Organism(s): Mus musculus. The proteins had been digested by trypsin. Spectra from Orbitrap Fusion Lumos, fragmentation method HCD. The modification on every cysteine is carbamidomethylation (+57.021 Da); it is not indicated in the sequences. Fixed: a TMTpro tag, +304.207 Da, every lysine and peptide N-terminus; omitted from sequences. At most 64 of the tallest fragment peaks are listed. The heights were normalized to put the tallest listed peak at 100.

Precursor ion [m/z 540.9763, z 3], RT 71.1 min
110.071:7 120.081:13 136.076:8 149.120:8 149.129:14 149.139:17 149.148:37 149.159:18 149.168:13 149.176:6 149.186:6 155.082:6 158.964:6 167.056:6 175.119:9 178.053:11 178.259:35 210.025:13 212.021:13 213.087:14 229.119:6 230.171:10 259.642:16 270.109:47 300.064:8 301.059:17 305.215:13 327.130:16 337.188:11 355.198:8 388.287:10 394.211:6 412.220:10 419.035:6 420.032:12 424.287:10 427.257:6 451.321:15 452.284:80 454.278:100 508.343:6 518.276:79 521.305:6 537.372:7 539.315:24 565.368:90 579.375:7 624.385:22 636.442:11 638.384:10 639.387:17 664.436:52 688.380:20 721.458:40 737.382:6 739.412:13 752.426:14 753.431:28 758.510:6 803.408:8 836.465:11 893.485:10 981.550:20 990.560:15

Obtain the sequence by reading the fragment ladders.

Since the precursor at m/z 540.9763 has charge 3+, its neutral mass is 1619.907 Da.

The y ions, taken from the C-terminus, build up from water plus a proton (19.018):
y1 175.119: +156.101 = R
y 518.276: +343.157 = a gap of unknown composition
y 688.380: +170.104 = a gap (could be A + V, or G + L/I, in either order)
y 803.408: +115.028 = D
From the final y ion to the whole peptide (MH+): 817.51 = a gap of unknown composition

From the N-terminus, the b series, with one proton (1.007) as its origin:
b1 452.284: +451.277 = F with the terminal +304.21
b2 565.368: +113.084 = L/I
b3 664.436: +99.068 = V
b4 721.458: +57.022 = G
b 990.560: +269.102 = a gap of unknown composition

Across the two ladders, b 721.458 to the complement of y 803.408: 97.06 = P
Across the two ladders, b 990.560 to the complement of y 688.380: 57.02 = G
Across the two ladders, b 990.560 to the complement of y 518.276: 113.09 = L/I

That gives FLVGPDGL[343.157]R; these steps do not settle the rest. L is written for L/I.

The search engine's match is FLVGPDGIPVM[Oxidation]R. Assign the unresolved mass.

PVM[Oxidation] accounts for the 343.157 gap (calc. 343.157).
Its calculated mass is 1619.903 Da, and the precursor gives 1619.907.

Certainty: almost certain, 99%
Annotation:
175.119	y1 +R
518.276	y4 +PVM[Oxidation]
259.642	y4++
688.380	y6 +GI
803.408	y7 +D
452.284	b1 +F
565.368	b2 +L
664.436	b3 +V
721.458	b4 +G
990.560	b7 +PDG
454.278	y4-CH4SO
624.385	y6-CH4SO
739.412	y7-CH4SO
836.465	y8-CH4SO
893.485	y9-CH4SO
424.287	a1
537.372	a2
636.442	a3
270.109	int GPD
327.130	int GPDG
120.081	Imm-F
305.215	cleaved tag